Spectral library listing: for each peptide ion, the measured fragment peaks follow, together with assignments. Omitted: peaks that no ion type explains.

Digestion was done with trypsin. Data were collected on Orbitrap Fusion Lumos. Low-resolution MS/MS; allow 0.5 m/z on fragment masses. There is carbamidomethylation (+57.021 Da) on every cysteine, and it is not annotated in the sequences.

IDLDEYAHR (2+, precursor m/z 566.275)
175.15 6 y1
201.14 15 a2
229.15 25 b2
312.27 8 y2
342.27 3 b3
383.27 14 y3
452.30 35 y7(2+)
457.29 7 b4
509.91 34 y8(2+)
546.29 34 y4
557.50 11 precursor-H2O(2+)
586.23 4 b5
657.39 6 y5-H2O
675.33 49 y5
772.40 4 y6-H2O
790.42 96 y6
885.55 3 y7-H2O
903.45 86 y7
957.53 2 b8
1000.55 9 y8-H2O
1018.51 100 y8
Estimated probability: 0.99

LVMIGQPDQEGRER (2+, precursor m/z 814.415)
175.19 11 y1
185.14 13 a2
213.18 33 b2
429.37 8 a4
457.30 13 b4
493.94 24 y8(2+)
517.30 26 y4
586.41 19 y10(2+)
642.53 39 b6
708.28 26 y12(2+)
756.40 13 y6-H2O
774.42 100 y6
805.82 52 precursor-H2O(2+)
854.48 15 b8
986.52 48 y8
1111.58 18 b10
1154.58 53 y10-NH3
1171.65 37 y10
1267.68 27 y11-NH3
1398.77 28 y12-NH3
1415.77 20 y12
1425.80 17 a13
1453.78 33 b13
Estimated probability: 0.99

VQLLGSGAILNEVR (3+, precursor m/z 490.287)
175.19 7 y1
228.16 8 b2
274.25 12 y2
385.24 5 y3-H2O
386.23 6 y3-NH3
403.24 14 y3
426.34 5 a4
437.33 5 b4-NH3
454.23 10 b4
500.29 10 y4-NH3
511.34 5 b5
517.25 67 y4
613.38 14 y5-NH3
630.39 100 y5
631.29 5 y5 isotope
637.45 10 b7-H2O
655.37 12 b7
708.44 14 b8-H2O
726.43 35 b8
743.54 26 y6
821.47 6 b9-H2O
839.52 8 b9
871.53 5 y8
958.59 5 y9
1015.60 11 y10
Estimated probability: 0.99

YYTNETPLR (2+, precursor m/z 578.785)
299.18 33 a2
327.12 10 b2
368.23 2 y3-NH3
385.29 9 y3
428.14 3 b3
486.37 15 y4
488.43 9 y8-H2O(2+)
570.03 12 precursor-H2O(2+)
615.41 12 y5
712.43 3 y6-NH3
729.44 25 y6
812.48 6 y7-H2O
830.46 100 y7
975.62 5 y8-H2O
993.54 17 y8
Estimated probability: 0.99

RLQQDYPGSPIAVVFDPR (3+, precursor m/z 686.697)
242.21 6 a2
272.17 77 y2
381.27 6 b3-NH3
507.36 8 y9(2+)
514.35 13 b9-H2O(2+)
523.42 14 b9(2+)
526.35 6 b4
534.29 11 y4
571.74 17 b10(2+)
619.60 9 b11-H2O(2+) or y12-NH3(2+)
628.08 21 y12(2+)
633.39 27 y5
641.44 42 b5
663.89 16 b12(2+)
732.54 27 y6
803.46 45 y7
804.44 94 b6
916.57 23 y8
958.51 23 b8
1013.60 36 y9
1027.56 40 b9-H2O
1045.55 100 b9
1046.48 9 b9 isotope
1157.73 9 y11
1255.72 16 b11
1326.75 15 b12
Estimated probability: 0.99